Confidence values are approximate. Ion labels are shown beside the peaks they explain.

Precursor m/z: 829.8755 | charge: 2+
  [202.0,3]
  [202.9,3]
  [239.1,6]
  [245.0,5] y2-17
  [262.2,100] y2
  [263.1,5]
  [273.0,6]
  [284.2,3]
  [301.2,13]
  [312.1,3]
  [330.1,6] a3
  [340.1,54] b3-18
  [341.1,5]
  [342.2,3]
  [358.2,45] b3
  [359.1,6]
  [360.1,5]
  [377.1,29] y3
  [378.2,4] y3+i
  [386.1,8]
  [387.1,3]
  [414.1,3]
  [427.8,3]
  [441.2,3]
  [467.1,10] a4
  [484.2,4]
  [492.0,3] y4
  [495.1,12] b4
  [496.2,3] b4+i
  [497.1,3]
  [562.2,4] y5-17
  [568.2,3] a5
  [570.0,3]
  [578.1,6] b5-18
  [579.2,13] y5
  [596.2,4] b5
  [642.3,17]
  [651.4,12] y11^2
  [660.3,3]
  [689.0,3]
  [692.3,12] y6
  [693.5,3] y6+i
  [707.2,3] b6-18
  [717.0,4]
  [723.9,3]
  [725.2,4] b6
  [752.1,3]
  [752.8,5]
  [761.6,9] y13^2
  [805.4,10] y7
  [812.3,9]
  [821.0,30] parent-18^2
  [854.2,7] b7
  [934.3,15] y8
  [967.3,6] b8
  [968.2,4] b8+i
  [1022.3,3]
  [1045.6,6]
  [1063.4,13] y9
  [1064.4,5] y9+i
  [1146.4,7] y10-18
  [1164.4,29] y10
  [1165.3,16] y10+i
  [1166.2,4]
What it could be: {"HGYHTEELLSDDSR": "secure"}
Calculated mass: 1657.7332 Da | Mass error: +1.9 ppm | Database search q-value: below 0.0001 | Source protein: Uncharacterized protein YdhJ (ydhJ, O05502) | Residues: 119-132 | Species: Bacillus subtilis | Neutral mass: 1657.736 Da | Residues whose order the peaks leave open: G2-Y3, S13-R14

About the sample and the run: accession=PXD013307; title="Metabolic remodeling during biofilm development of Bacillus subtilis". The sample originates from Bacillus subtilis subsp. subtilis NCIB 3610 = ATCC 6051 = DSM 10. Sample conditions: strain: NCIB 3610; material: pellicle biofilm cells; time: 32 h. Digestion: trypsin. Fragmented using HCD. The fragment scans are low resolution (about ±0.5 m/z).